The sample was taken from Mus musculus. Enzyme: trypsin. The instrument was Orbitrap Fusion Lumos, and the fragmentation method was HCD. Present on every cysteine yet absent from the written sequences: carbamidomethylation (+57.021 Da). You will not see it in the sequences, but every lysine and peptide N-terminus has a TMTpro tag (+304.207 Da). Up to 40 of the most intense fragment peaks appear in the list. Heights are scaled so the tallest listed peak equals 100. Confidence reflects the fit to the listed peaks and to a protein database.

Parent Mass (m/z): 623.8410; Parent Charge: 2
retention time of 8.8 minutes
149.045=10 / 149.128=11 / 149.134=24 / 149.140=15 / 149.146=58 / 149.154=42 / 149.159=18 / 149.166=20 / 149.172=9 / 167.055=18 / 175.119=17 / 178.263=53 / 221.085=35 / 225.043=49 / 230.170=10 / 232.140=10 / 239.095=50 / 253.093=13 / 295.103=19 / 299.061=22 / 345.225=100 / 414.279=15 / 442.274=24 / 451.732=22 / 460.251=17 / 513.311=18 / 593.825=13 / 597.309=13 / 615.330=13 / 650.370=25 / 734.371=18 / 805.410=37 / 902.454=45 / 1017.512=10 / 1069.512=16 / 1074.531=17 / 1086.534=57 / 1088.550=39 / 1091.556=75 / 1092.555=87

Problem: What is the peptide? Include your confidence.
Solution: HAHHDLGR
Estimated confidence: 99%

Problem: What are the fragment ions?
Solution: 175.119 (y1), 232.140 (y2), 345.225 (y3), 414.279 (a1), 442.274 (b1), 451.732 (b5²⁺), 460.251 (y4), 513.311 (b2), 597.309 (y5), 615.330 (parent-NH3²⁺), 650.370 (b3), 734.371 (y6), 805.410 (y7), 902.454 (b5)

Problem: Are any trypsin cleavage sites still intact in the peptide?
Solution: Zero missed sites.

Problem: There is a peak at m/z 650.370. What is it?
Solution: m/z 650.370 corresponds to b3, i.e. the first 3 residues (HAH), charge 1+.